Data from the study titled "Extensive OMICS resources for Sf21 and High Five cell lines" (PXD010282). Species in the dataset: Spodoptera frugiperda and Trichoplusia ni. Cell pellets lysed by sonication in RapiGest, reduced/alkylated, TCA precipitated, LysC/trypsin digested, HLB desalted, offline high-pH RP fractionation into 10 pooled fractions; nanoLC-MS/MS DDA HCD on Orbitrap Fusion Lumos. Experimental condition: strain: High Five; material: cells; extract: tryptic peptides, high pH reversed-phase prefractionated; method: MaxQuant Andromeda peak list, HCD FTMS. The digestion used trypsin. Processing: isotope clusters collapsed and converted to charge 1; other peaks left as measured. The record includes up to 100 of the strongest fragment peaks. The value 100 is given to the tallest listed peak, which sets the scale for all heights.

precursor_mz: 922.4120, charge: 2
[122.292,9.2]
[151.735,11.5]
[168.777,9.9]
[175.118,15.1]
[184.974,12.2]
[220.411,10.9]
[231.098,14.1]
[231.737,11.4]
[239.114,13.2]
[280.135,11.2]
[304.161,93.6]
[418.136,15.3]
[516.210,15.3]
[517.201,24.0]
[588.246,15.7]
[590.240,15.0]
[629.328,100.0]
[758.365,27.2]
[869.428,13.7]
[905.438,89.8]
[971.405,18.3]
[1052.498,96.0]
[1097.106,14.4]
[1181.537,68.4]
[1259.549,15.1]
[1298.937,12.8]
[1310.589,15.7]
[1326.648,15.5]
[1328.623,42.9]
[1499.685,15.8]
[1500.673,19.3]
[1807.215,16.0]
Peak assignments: y1 +R at 175.12 | y2 +E at 304.16 | y5 +PID at 629.33 | y6 +E at 758.37 | y7 +F at 905.44 | y8 +F at 1052.50 | y9 +E at 1181.54 | y10 +F at 1328.62 | y12 +GN at 1499.69 | b2 +TE at 231.10 | b5 +NGN at 516.21 | y10-H2O at 1310.59
Best hit: TENGNFEFFEPIDER
Confidence: 99%
Next best: none in contention
Precursor error: +1.8 ppm
Share of listed intensity explained: 68%
Cleavages seen: 10 of 14
Precursor neutral mass: 1842.809 Da
Order taken from the database: T1-E2, G4-N5, P11-D13